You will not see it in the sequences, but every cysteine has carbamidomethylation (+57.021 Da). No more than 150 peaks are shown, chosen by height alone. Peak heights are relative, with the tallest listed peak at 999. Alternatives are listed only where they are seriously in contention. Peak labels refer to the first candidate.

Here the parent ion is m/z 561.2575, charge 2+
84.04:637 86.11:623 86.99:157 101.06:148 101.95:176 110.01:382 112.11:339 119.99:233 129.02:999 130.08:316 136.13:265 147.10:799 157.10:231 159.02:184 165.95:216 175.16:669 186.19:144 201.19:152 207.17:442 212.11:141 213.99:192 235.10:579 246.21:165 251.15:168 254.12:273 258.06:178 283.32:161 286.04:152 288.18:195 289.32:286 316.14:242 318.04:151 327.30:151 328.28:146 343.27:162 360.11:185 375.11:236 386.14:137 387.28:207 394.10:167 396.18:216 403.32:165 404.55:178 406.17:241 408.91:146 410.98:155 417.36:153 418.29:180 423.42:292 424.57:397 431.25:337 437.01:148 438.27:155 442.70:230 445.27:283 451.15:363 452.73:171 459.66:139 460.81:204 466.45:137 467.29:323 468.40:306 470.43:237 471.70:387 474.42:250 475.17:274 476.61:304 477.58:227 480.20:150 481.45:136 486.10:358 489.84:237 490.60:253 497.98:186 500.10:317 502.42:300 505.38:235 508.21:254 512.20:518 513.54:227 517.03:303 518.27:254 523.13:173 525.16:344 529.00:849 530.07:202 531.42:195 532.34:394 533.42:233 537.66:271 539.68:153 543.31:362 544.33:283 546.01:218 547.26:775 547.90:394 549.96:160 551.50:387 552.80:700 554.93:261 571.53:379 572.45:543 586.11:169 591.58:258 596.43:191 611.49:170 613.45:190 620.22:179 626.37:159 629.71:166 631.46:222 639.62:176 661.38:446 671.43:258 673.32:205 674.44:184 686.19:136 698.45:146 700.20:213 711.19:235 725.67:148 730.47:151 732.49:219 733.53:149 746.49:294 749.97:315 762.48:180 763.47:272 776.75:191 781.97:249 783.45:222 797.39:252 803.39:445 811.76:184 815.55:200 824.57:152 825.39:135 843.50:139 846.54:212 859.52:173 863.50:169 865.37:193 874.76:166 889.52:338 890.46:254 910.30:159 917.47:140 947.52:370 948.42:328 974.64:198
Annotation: 86.11 [imm(L/I)] | 147.10 [a2] | 157.10 [b2-H2O] | 175.16 [y1 or b2] | 288.18 [y2] | 417.36 [y3] | 532.34 [y4] | 631.46 [y5] | 746.49 [y6] | 803.39 [y7] | 890.46 [y8] | 947.52 [y9]
Best hit: SSGSGDVDELR - 0.99
Modified residues: none
Formula: C43H72N14O21
Matched intensity: 12%
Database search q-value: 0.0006
Protein: GAF domain-containing protein (TGME49_236510, S8G4T1)
Location: 511-521
Precursor neutral mass: 1120.500 Da

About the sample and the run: The sample under study is from Toxoplasma gondii. Proteins were digested with trypsin. Mass spectrometer: Orbitrap Eclipse. Low-resolution MS/MS; allow 0.5 m/z on fragment masses.